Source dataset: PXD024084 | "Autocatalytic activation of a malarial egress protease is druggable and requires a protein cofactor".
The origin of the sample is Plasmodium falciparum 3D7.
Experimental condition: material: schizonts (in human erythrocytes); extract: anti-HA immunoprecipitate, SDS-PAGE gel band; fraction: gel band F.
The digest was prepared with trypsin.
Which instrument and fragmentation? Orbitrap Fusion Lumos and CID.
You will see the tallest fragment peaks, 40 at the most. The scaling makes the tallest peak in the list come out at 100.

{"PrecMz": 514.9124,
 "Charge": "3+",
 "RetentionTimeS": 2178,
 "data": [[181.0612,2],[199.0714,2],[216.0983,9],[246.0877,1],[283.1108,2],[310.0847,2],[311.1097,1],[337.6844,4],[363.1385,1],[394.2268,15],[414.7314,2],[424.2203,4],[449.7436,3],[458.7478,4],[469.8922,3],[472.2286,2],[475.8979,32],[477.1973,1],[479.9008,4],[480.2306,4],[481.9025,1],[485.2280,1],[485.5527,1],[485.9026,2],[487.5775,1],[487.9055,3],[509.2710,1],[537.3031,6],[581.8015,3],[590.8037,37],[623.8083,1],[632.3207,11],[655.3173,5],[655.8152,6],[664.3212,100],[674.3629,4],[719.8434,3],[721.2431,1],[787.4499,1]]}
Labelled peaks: 424.2203 -> y3 +YNK; 537.3031 -> y4 +I; 674.3629 -> y5 +H; 337.6844 -> y5++; 787.4499 -> y6 +L; 394.2268 -> y6++; 458.7478 -> y7++ +E; 509.2710 -> y8++ +T; 590.8037 -> y9++ +Y; 664.3212 -> y10++ +M[Oxidation]; 485.9026 -> y11+++ +Q; 216.0983 -> b2 +SQ; 449.7436 -> y7-H2O++; 581.8015 -> y9-H2O++; 632.3207 -> y10-CH4SO++; 655.3173 -> y10-H2O++; 719.8434 -> y11-NH3++; 199.0714 -> b2-NH3; 655.8152 -> y10-H2O++ 13C
ID: SQM[Oxidation]YTELHIYNK
Confidence: near certain
Alternative assignments: none close
PTMs: oxidation on M3 | Molecular formula: C68H103N17O22S | Calculated mass: 1541.7184 Da | Organism: Plasmodium falciparum | Neutral mass: 1541.715 Da | Residues the ladder does not order: Y10-K12